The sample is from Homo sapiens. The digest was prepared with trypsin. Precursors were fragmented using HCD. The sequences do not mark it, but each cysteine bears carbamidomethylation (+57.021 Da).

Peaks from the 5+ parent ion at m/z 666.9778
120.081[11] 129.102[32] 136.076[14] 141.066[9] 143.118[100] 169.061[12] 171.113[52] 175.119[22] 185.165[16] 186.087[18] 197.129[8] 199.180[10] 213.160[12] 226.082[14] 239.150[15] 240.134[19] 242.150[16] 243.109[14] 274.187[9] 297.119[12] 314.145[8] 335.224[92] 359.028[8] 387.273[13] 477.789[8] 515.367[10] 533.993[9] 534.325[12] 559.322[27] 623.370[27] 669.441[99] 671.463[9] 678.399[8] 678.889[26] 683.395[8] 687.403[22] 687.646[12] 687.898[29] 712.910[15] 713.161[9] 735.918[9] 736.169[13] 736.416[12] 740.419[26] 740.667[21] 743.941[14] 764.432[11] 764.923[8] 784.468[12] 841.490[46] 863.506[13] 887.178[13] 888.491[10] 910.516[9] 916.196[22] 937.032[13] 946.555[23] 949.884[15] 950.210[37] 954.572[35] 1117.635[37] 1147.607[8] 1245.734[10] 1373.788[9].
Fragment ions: 175.119 y1 | 274.187 y2 | 387.273 y3 | 515.367 y4 | 669.441 y6 | 335.224 y6++ | 784.468 y7 | 841.490 y8 | 954.572 y9 | 477.789 y9++ | 1117.635 y10 | 559.322 y10++ | 1245.734 y11 | 623.370 y11++ | 1373.788 y12 | 687.403 y12++ | 743.941 y13++ | 533.993 y14+++ | 937.032 y17++ | 863.506 y23+++ | 887.178 y24+++ | 916.196 y25+++ | 949.884 y26+++ | 171.113 b2 | 242.150 b3 | 678.399 y12-H2O++ | 678.889 y12-NH3++ | 143.118 a2 | 185.165 internal-LV-CO | 186.087 internal-AN | 213.160 internal-LV | 243.109 internal-NQ | 314.145 internal-ANQ | 120.081 Imm-F | 136.076 Imm-Y | 534.325 y14+++ isotope | 950.210 y26+++ isotope
Candidate: AVANQTSATFLRVVGSELIQKYLGDGPKLVR [99%]
Share of listed intensity explained: 71%; Precursor neutral mass: 3329.853 Da